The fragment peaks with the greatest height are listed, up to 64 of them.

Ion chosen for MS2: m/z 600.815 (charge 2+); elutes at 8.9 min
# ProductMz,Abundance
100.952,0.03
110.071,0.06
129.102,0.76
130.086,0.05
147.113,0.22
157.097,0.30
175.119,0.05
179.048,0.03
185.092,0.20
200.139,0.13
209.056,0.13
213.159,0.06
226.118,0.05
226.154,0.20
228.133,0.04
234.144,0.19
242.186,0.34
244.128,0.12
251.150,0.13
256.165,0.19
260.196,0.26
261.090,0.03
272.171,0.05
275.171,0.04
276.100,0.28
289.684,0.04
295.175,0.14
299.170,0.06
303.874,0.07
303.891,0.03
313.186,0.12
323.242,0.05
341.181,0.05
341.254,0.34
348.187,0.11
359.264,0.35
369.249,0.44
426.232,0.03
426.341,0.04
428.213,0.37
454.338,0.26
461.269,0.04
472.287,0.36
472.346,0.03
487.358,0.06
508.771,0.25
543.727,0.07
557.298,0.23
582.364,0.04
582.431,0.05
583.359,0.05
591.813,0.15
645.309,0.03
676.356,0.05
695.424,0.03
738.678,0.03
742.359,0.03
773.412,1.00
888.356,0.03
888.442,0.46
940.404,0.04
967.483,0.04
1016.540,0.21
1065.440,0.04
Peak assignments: 129.10 [y1-H2O]; 130.09 [y1-NH3]; 147.11 [y1]; 157.10 [a2]; 185.09 [b2]; 200.14 [internal LN-CO]; 226.15 [internal PK]; 228.13 [internal LN]; 234.14 [y2]; 244.13 [internal KD]; 295.18 [b3-H2O]; 313.19 [b3]; 341.18 [internal PKD]; 348.19 [y3]; 426.23 [internal PSQL]; 428.21 [b4]; 461.27 [y4]; 508.77 [y9^2]; 557.30 [y10^2]; 591.81 [p-H2O^2]; 676.36 [y6]; 773.41 [y7]; 888.44 [y8]; 967.48 [b9]; 1016.54 [y9]
Candidate: SPKDPSQLNSK
ID confidence: 0.99
Also possible: nothing close
Formula: C50H85N15O19; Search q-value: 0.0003; Protein: THUMP domain-containing protein 1 (THUMPD1, Q9NXG2); Position in protein: 270-280; Measured neutral mass: 1199.615 Da; Order not fixed by the main ion series: S6-Q7

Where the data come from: The sample was taken from Homo sapiens. Sample conditions: material: right atrium biopsy; clinical group: mitral valve regurgitation; fraction: 12. Proteins were digested with trypsin. Spectra from Q Exactive, fragmentation method HCD.